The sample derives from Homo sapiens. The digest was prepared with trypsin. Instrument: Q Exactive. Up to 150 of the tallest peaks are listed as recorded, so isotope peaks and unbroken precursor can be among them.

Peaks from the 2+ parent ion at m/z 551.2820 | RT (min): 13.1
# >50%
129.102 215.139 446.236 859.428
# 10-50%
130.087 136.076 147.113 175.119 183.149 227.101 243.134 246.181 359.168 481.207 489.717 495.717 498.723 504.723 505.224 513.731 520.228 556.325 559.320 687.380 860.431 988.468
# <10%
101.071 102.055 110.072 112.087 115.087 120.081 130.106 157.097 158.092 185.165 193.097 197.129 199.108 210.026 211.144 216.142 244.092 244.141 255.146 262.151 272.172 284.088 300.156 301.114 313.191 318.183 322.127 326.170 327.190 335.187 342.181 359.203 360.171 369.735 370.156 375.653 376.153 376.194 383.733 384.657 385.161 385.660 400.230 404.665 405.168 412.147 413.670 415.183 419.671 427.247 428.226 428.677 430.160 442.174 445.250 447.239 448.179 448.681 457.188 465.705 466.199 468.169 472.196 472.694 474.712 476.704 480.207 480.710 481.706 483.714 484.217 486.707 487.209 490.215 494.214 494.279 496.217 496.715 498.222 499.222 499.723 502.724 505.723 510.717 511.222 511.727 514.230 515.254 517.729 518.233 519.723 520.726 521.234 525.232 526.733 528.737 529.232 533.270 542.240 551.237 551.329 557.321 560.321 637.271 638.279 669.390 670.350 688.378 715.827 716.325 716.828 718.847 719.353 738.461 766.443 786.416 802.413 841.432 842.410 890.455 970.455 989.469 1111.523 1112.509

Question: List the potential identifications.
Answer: LEGDQISSPR - 0.99

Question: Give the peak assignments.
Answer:
mz,ion
175.12,y1
272.17,y2
359.20,y3
446.24,y4
559.32,y5
687.38,y6
802.41,y7
859.43,y8
988.47,y9
243.13,b2
300.16,b3
415.18,b4
158.09,y1-NH3
255.15,y2-NH3
342.18,y3-NH3
428.23,y4-H2O
670.35,y6-NH3
335.19,y6-H2O(2+)
970.46,y9-H2O
525.23,b5-H2O
215.14,a2
244.09,internal DQ
301.11,internal GDQ
430.16,internal EGDQ
101.07,imm Q
102.06,imm E
112.09,imm R-NH3
216.14,a2 isotope
447.24,y4 isotope
560.32,y5 isotope
688.38,y6 isotope
860.43,y8 isotope
989.47,y9 isotope